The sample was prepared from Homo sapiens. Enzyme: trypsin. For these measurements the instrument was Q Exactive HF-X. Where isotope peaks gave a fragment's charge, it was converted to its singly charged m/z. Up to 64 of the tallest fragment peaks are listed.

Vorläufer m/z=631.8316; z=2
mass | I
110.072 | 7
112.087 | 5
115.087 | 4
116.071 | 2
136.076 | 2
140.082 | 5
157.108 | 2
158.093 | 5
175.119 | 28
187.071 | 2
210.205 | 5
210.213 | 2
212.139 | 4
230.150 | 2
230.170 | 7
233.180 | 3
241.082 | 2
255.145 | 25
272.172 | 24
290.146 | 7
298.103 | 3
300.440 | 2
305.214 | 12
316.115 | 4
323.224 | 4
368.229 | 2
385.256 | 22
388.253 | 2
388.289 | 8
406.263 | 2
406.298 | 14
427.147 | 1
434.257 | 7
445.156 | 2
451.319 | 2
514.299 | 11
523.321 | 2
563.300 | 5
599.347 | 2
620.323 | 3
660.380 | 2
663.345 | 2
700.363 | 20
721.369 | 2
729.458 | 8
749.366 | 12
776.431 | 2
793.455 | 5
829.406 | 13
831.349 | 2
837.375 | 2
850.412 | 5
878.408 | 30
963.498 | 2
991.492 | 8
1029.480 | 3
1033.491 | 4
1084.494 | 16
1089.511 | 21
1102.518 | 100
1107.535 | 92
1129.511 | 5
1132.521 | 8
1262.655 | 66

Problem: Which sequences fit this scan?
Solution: [+304.2071]-EEGEEIPR
ID confidence: almost certain, 99%

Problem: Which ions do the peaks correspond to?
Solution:
immonium R-17	112.087
y1-18	157.108
y1-17	158.093
y1	175.119
y2-17	255.145
y2	272.172
int(EGE-18)	298.103
intact tag	305.214
int(EGE)	316.115
y3-17	368.229
y3	385.256
a1	406.263
b1	434.257
int(EGEE)	445.156
y4	514.299
b2	563.300
b3	620.323
y6	700.363
a4	721.369
b4	749.366
y7	829.406
a5	850.412
b5	878.408
a6	963.498
b6	991.492
prec	1262.655